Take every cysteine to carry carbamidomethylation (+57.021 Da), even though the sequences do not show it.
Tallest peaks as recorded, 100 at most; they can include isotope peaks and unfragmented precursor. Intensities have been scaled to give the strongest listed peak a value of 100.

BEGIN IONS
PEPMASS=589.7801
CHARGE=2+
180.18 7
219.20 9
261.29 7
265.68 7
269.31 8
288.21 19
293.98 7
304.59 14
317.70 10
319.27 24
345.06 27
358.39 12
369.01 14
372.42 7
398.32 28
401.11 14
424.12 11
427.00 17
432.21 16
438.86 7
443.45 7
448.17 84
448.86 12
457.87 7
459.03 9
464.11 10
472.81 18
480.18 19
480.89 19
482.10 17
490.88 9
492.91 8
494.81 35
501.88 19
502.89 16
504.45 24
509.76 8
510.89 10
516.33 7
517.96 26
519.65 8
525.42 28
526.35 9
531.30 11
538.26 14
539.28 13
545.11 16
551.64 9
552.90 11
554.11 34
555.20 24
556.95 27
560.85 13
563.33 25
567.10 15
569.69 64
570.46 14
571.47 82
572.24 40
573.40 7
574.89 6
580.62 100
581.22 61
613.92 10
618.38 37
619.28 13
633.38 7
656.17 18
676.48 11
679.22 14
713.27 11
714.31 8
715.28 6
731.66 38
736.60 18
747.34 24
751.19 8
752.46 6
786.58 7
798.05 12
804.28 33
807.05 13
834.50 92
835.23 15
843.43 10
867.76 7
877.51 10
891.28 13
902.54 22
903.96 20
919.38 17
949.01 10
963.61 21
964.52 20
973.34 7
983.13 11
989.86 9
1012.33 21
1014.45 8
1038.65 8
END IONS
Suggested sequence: TNESEAVETAK (0.99)
Mods: none | Molecular formula: C47H79N13O22 | Matched intensity: 25% | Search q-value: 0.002 | From protein: UBC core domain-containing protein (KP509_36G016700, A0A8T2QAL7)
Matched peaks: 319.27 -> y3; 345.06 -> b3; 432.21 -> b4; 448.17 -> y4; 580.62 -> precursor-H2O^2; 618.38 -> y6; 619.28 -> y6 M+1; 713.27 -> b7-H2O; 747.34 -> y7; 834.50 -> y8; 843.43 -> b8-NH3; 963.61 -> y9; 1014.45 -> b10-H2O

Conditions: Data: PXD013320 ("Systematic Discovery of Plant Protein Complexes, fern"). The material is from Ceratopteris richardii. Recorded for this sample: run type: fraction series; material: frond extract; extract: native extract, size exclusion chromatography. Digestion protease: trypsin. Mass spectrometer used: Orbitrap Fusion. Fragments were measured at unit resolution, so match them within 0.5 m/z.